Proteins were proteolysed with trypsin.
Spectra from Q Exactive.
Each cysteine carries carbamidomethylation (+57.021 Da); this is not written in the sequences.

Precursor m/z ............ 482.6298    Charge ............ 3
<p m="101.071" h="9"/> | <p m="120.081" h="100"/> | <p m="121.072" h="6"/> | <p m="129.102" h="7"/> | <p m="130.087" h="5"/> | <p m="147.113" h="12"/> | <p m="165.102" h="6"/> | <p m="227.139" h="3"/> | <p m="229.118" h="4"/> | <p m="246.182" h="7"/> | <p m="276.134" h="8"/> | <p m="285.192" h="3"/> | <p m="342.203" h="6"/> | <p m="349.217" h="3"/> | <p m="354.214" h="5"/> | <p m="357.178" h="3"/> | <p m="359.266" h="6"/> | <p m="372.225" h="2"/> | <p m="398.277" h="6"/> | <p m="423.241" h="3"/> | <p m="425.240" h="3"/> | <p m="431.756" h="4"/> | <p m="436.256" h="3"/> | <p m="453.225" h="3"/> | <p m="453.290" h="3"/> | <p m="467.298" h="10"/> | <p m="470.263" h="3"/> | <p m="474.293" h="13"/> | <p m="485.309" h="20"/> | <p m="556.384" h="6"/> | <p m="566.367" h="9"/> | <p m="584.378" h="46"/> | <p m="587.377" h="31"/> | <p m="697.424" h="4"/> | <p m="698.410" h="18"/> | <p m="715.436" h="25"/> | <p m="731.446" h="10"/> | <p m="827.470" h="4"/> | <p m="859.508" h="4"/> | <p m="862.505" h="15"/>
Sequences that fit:
- KGVLSVFQLDLVK, probability 99%
Mods: none; Molecular formula: C68H116N16O18; Precursor mass error: +1.5 ppm; Bonds covered: 10 of 12; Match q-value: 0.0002; Protein: Hemelipoglycoprotein, putative (IscW_ISCW021709, B7Q406); Precursor neutral mass: 1444.868 Da; Residues the ladder does not order: K1-V3
Matched peaks:
  147.11 y1 +K
  246.18 y2 +V
  359.27 y3 +L
  474.29 y4 +D
  587.38 y5 +L
  715.44 y6 +Q
  862.51 y7 +F
  431.76 y7²⁺
  285.19 b3 +KGV
  398.28 b4 +L
  485.31 b5 +S
  584.38 b6 +V
  731.45 b7 +F
  859.51 b8 +Q
  129.10 y1-H2O
  130.09 y1-NH3
  697.42 y6-H2O
  698.41 y6-NH3
  349.22 y6-H2O²⁺
  423.24 y7-NH3²⁺
  467.30 b5-H2O
  566.37 b6-H2O
  556.38 a6
  229.12 internal LD
  276.13 internal FQ
  342.20 internal LDL
  357.18 internal QLD
  470.26 internal QLDL
  101.07 Q immonium
  120.08 F immonium